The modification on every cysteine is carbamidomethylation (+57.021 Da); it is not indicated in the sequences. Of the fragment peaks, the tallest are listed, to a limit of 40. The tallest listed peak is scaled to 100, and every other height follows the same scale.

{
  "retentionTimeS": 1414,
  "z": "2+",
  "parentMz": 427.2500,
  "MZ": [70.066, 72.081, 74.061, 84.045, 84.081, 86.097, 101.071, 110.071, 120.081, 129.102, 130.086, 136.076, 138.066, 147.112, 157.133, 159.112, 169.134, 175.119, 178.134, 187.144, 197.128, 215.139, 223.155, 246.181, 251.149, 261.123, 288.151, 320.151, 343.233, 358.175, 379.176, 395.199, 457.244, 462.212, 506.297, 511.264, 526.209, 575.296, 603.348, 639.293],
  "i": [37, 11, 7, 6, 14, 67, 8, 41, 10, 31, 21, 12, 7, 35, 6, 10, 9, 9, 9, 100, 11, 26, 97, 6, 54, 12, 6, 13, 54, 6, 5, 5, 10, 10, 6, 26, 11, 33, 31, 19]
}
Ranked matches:
1. HIPYPVK - 99%
Molecular formula: C42H64N10O9 | Calculated monoisotopic mass: 852.4858 Da | Mass error: -0.4 ppm | Precursor neutral mass: 852.485 Da
Interpreted peaks: P immonium at 70.07; V immonium at 72.08; K-NH3 immonium at 84.08; L/I immonium at 86.10; H immonium at 110.07; y1-H2O at 129.10; y1-NH3 at 130.09; Y immonium at 136.08; y1 at 147.11; internal PV-CO at 169.13; internal PV at 197.13; a2 at 223.16; y2 at 246.18; b2 at 251.15; internal PY at 261.12; y3 at 343.23; internal PYP at 358.18; internal PYPV at 457.24; y4 at 506.30; b4 at 511.26; y5 at 603.35

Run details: Organism(s): Nasonia vitripennis. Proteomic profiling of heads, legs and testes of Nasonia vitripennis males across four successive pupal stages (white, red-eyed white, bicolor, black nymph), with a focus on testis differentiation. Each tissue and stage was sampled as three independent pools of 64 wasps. The sample was digested using trypsin. Acquisition instrument: Q Exactive HF.